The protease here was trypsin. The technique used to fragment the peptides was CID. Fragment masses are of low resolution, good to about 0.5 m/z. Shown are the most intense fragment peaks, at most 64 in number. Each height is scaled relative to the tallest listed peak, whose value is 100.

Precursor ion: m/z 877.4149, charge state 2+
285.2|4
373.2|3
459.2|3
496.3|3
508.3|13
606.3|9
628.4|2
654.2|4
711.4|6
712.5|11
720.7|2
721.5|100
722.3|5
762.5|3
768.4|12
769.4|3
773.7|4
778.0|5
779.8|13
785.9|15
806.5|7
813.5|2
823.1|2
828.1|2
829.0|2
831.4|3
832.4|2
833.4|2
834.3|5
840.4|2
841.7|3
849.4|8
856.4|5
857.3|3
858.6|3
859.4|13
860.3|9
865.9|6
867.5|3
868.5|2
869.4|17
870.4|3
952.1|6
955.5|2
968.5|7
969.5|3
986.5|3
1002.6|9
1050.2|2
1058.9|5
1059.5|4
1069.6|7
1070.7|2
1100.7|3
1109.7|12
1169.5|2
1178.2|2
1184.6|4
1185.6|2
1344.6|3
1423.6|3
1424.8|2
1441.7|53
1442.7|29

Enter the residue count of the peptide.
A total of 18 residues.

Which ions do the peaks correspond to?
a(4): 285.2
y(4): 496.3
y(6): 654.2
y(7): 711.4
y(14)-H2O++: 712.5
y(14)++: 721.5
y(8) or b(8)-H2O: 768.4
y(15)++: 778.0
y(16)++: 806.5
b(9)-H2O: 867.5
y(9): 869.4
y(9) isotope: 870.4
b(10): 986.5
y(11): 1069.6
y(11) isotope: 1070.7
y(12): 1184.6
y(12) isotope: 1185.6
y(13): 1344.6
y(14)-H2O: 1423.6
y(14)-H2O isotope: 1424.8
y(14): 1441.7
y(14) isotope: 1442.7

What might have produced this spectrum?
AAGLPC[Carbamidomethyl]DTVTGGGTGTYR (0.99)

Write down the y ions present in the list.
y4, y6, y7, y9, y11, y12, y13, y14, y15 and y16.